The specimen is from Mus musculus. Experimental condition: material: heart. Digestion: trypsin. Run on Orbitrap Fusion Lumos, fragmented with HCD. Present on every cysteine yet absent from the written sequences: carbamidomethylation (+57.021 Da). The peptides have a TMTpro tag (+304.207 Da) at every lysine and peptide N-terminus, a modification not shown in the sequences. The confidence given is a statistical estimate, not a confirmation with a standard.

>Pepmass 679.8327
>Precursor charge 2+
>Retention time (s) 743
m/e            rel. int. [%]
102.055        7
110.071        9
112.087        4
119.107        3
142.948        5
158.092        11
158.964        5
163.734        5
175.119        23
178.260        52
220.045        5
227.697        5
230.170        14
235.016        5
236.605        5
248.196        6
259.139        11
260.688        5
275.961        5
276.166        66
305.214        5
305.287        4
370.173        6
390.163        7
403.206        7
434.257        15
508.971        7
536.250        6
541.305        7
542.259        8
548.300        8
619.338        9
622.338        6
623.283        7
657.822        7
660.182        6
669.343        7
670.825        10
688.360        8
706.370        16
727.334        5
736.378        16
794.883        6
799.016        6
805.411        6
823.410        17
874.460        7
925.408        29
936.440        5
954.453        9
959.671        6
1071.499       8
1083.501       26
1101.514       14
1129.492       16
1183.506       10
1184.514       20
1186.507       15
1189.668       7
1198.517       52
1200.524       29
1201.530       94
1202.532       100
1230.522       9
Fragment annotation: 175.119 = y1 +R; 276.166 = y2 +T; 536.250 = y4 +ME; 623.283 = y5 +S; 925.408 = y8 +STN; 434.257 = b1 +E; 622.338 = b3 +ST; 736.378 = b4 +N; 823.410 = b5 +S; 954.453 = b6 +M; 1083.501 = b7 +E; 158.092 = y1-NH3; 259.139 = y2-NH3; 936.440 = b6-H2O; 670.825 = precursor-H2O^2; 390.163 = internal STNS; 102.055 = imm(E); 112.087 = imm(R-NH3); 305.214 = whole tag
Rank 1: ESTNSMETR (confidence 0.99)
Formula: C47[13C]7H92N14[15N]2O22S
Share of listed intensity explained: 30%
Backbone bonds with an ion: 7 of 8
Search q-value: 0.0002
Protein match: Prefoldin subunit 3 (Vbp1, P61759)
Location: 95-103
Measured neutral mass: 1357.651 Da